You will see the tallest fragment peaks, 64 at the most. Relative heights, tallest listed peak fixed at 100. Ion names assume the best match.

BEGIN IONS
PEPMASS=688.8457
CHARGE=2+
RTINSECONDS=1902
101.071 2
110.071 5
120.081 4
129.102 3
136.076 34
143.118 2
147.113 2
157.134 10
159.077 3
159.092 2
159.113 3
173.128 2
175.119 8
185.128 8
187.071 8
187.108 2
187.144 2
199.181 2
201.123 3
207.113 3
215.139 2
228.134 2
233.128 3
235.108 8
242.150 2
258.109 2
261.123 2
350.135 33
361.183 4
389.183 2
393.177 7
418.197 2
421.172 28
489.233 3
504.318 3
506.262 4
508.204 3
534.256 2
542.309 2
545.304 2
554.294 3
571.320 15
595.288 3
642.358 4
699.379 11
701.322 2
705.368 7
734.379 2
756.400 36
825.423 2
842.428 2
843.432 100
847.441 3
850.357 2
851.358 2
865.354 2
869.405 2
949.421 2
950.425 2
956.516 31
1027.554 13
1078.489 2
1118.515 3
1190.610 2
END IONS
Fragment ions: 175.119 [y1 +R], 361.183 [y3 +GE], 571.320 [y5 +PL], 642.358 [y6 +A], 699.379 [y7 +G], 756.400 [y8 +G], 843.432 [y9 +S], 956.516 [y10 +I], 1027.554 [y11 +A], 1190.610 [y12 +Y], 187.071 [b2 +GE], 350.135 [b3 +Y], 421.172 [b4 +A], 534.256 [b5 +I], 554.294 [y5-NH3], 825.423 [y9-H2O], 159.077 [a2], 393.177 [a4], 506.262 [a5], 157.134 [internal AI-CO], 173.128 [internal IS-CO], 185.128 [internal AI], 201.123 [internal IS], 207.113 [internal YA-CO], 235.108 [internal YA], 136.076 [immonium Y]
Assignment: GEYAISGGAPLGER (0.99)
PTMs: none
Precursor mass error: +2.7 ppm
Bonds covered: 10 of 13
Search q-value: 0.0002

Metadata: Protein digestion was performed with trypsin. Data were collected with HCD fragmentation on Orbitrap Exploris 480.